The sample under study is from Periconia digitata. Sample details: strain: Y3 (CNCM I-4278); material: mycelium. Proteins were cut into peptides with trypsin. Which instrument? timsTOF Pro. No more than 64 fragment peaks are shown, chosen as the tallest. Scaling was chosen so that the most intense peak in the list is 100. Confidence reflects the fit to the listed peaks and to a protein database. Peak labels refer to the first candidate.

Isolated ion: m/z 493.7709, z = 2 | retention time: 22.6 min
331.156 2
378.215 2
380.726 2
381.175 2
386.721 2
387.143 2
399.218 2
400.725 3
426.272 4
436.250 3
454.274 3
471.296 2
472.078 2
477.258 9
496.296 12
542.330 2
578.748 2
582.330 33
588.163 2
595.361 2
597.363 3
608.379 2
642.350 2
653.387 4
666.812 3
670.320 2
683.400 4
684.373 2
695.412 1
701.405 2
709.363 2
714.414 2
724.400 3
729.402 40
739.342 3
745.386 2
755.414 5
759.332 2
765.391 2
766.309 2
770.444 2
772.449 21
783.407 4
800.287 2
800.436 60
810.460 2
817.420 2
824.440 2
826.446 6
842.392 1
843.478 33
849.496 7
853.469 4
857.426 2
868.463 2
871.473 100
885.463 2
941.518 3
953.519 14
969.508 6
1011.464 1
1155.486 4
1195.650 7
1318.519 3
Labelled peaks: 454.274 (b4); 582.330 (b5); 729.402 (b6); 800.436 (b7); 400.725 (b7(2+)); 871.473 (b8); 783.407 (b7-NH3); 853.469 (b8-H2O); 701.405 (a6); 843.478 (a8)
Rank 1: RPSIQFAAP [95%]
Formula: C45H71N13O12; Monoisotopic mass: 985.5345 Da; Mass error: -7.4 ppm; Matched intensity: 60%; Bond coverage: 5 of 8; Protein match: UspA domain-containing protein (PDIGIT_LOCUS13176, A0A9W4XQ02); Position in protein: 42-50; Neutral mass: 985.527 Da